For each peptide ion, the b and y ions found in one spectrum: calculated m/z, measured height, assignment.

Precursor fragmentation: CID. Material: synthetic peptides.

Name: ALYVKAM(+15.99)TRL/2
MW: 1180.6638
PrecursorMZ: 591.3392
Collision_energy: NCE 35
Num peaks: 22
185.1284 4 b2
288.2030 3 y2
304.1653 6 y5²⁺
348.1918 55 b3
368.2127 18 y6²⁺
389.2507 8 y3
397.2175 2 b7²⁺
417.7469 25 y7²⁺
447.2602 20 b4
447.7413 3 b8²⁺
499.2786 100 y8²⁺
525.7919 50 b9²⁺
536.2861 21 y4
555.8206 20 y9²⁺
575.3552 6 b5
607.3232 78 y5
646.3923 10 b6
735.4182 82 y6
793.4277 6 b7
834.4866 34 y7
894.4753 3 b8
997.5499 12 y8

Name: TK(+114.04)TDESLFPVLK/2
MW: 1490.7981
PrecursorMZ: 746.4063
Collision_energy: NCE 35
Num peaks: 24
260.1969 10 y2
344.1928 36 b2
359.2653 3 y3
445.2405 12 b3
456.3181 87 y4
524.2897 1 y9²⁺
560.2675 8 b4
567.2773 2 b9²⁺
603.3865 32 y5
616.8115 3 b10²⁺
673.3535 4 b11²⁺
689.3101 28 b5
695.8824 12 y11²⁺
716.4705 14 y6
776.3421 5 b6
803.5026 22 y7
889.4261 17 b7
932.5452 17 y8
1036.4945 55 b8
1047.5721 28 y9
1133.5474 2 b9
1148.6198 100 y10
1232.6157 10 b10
1345.6998 7 b11

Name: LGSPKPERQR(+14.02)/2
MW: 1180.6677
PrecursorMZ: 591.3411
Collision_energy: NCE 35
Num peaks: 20
189.1346 24 y1
258.1448 14 b3
317.1932 7 y2
350.1985 8 y5²⁺
355.1976 10 b4
414.2459 3 y6²⁺
433.2481 9 b8²⁺
462.7723 100 y7²⁺
473.2943 87 y3
483.2926 5 b5
497.2774 55 b9²⁺
506.2883 75 y8²⁺
534.7991 14 y9²⁺
580.3453 5 b6
699.3896 33 y5
709.3879 44 b7
865.4890 9 b8
924.5374 1 y7
993.5476 63 b9
1011.5694 19 y8